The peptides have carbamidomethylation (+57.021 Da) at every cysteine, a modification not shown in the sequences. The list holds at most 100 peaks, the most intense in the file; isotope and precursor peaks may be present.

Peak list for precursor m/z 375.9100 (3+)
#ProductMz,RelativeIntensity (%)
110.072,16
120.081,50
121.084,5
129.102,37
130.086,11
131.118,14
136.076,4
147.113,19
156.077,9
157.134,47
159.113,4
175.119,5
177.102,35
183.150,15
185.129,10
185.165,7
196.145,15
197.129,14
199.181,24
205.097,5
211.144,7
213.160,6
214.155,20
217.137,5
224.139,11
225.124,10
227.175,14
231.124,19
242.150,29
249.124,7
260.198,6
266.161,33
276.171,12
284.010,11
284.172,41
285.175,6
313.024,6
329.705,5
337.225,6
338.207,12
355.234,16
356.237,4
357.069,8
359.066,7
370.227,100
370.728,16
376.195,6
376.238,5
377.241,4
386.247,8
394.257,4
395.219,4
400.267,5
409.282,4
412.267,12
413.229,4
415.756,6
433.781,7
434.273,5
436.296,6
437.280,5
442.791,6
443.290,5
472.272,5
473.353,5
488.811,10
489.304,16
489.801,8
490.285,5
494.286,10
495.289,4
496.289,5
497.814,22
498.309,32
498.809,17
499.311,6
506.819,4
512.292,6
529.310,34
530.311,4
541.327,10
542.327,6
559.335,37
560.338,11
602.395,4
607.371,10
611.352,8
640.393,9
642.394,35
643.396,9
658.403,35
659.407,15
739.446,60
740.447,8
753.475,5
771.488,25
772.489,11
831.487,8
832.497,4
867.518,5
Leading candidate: IQLLVFKHK
Assignment confidence: 0.99
Other candidates: nothing close
PTMs: none
Formula: C55H92N14O11
Precursor mass error: +1.0 ppm
Matched intensity: 47%
Protein match: Eukaryotic translation initiation factor 3 subunit L (EIF3L, Q9Y262)
Taxon: Homo sapiens
Residues whose order the peaks leave open: none
Matched peaks: 120.081 = immonium F, 284.172 = y2, 559.335 = y4, 129.102 = y1-18, 658.403 = y5, 266.161 = y2-18, 498.309 = y8-17^2+, 242.150 = b2, 771.488 = y6, 199.181 = internal LL-28, 214.155 = a2, 147.113 = y1, 498.809 = y8-17^2+ 13C, 355.234 = b3, 110.072 = immonium H, 659.407 = y5 13C, 227.175 = internal LL, 338.207 = b3-17, 276.171 = internal FK, 412.267 = y3, 560.338 = y4 13C, 130.086 = y1-17, 772.489 = y6 13C, 224.139 = b2-18, 541.327 = y4-18, 225.124 = b2-17, 386.247 = y6^2+, 185.165 = internal LV-28, 213.160 = internal LV, 337.225 = b3-18, 542.327 = y4-18 13C, 499.311 = y8-17^2+ 13C2, 442.791 = y7^2+, 285.175 = y2 13C, 329.705 = y5^2+, 443.290 = y7^2+ 13C, 434.273 = y7-17^2+, 121.084 = immonium F 13C, 506.819 = y8^2+, 394.257 = y3-18, 413.229 = internal FKH, 356.237 = b3 13C

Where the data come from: This sample is of Homo sapiens origin. Protein cleavage by trypsin. MS2 fragmentation method: HCD.